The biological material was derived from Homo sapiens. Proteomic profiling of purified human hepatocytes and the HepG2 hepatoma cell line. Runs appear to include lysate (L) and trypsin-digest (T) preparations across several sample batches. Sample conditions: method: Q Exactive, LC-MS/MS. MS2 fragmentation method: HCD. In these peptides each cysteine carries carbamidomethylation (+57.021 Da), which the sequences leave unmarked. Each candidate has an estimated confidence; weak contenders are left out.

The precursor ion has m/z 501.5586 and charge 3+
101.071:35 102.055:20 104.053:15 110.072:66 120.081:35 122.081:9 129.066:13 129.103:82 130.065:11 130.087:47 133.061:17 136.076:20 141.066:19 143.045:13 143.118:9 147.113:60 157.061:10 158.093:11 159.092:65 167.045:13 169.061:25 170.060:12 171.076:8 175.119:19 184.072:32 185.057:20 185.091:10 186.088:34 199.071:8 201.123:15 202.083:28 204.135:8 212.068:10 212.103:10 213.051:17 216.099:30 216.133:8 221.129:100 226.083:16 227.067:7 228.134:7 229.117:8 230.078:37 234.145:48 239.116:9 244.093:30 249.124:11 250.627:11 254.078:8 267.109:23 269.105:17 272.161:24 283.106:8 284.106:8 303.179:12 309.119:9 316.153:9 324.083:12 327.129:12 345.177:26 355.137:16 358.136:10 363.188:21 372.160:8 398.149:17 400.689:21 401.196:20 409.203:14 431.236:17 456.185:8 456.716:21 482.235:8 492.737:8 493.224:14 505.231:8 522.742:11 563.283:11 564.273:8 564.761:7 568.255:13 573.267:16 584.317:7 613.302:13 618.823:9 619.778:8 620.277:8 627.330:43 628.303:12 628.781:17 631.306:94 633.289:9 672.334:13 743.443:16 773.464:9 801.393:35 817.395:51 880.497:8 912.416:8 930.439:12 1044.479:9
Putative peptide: NDQTNEGIMHESK - confident
Mods: none | Source protein: Carbamoyl-phosphate synthase [ammonia], mitochondrial (CPS1, P31327) | Residues whose order the peaks leave open: N1-D2, G7-M9
Interpreted peaks: 129.10 is y1-H2O, 110.07 is immonium H, 147.11 is y1, 234.15 is y2, 130.09 is y1-NH3, 230.08 is b2, 801.39 is y7, 101.07 is immonium Q, 202.08 is a2, 345.18 is y3-H2O, 363.19 is y3, 456.72 is y8-H2O²⁺, 401.20 is y7²⁺, 102.06 is immonium E, 398.15 is internal MHE, 628.78 is y11-NH3²⁺, 213.05 is b2-NH3, 573.27 is y10²⁺, 104.05 is immonium M, 930.44 is y8, 522.74 is y9²⁺, 250.63 is y4²⁺, 358.14 is b3, 212.07 is b2-H2O, 1044.48 is y9, 216.13 is y2-H2O, 482.24 is y4-H2O